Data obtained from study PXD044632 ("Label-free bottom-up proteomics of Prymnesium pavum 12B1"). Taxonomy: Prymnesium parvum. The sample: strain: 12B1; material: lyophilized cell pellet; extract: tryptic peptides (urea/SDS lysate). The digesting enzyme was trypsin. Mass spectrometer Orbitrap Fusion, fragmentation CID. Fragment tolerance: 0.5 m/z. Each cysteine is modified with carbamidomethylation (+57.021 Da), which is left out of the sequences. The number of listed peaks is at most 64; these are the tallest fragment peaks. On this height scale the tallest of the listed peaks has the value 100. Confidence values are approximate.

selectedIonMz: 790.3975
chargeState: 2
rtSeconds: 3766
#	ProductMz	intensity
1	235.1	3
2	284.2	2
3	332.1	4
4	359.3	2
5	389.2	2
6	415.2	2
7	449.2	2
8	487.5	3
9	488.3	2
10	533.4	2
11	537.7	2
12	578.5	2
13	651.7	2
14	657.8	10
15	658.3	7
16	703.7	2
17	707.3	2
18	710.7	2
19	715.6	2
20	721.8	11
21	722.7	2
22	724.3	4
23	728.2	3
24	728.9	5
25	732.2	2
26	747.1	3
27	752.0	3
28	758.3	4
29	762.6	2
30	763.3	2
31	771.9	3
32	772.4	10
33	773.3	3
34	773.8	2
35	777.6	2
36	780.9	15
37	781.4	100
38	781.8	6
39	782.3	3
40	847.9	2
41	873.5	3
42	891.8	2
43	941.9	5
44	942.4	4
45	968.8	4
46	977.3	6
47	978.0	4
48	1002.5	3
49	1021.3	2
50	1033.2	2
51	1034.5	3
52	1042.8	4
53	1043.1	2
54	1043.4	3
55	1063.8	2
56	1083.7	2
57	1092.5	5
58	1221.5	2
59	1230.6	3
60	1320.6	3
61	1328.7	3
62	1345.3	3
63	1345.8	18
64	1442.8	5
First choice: HPDVEEASNLEVIK
Certainty: almost certain, 99%
Modified residues: none
Calculated monoisotopic mass: 1578.7890 Da
Precursor mass error: -5.4 ppm
Share of listed intensity explained: 50%
Source protein: Plectin/eS10 N-terminal domain-containing protein (AB1Y20_018847, A0AB34JRI6)
Protein's organism: Prymnesium parvum
Stretches of unproven order: A7-L10, I13-K14
Interpreted peaks:
m/z 235.1: b2
m/z 332.1: b3-H2O
m/z 359.3: y3
m/z 449.2: b4
m/z 707.3: b6
m/z 721.8: y13 2+
m/z 781.4: prec-H2O 2+
m/z 873.5: y8
m/z 1002.5: y9
m/z 1092.5: b10
m/z 1221.5: b11
m/z 1230.6: y11
m/z 1320.6: b12
m/z 1328.7: y12-NH3
m/z 1345.8: y12
m/z 1442.8: y13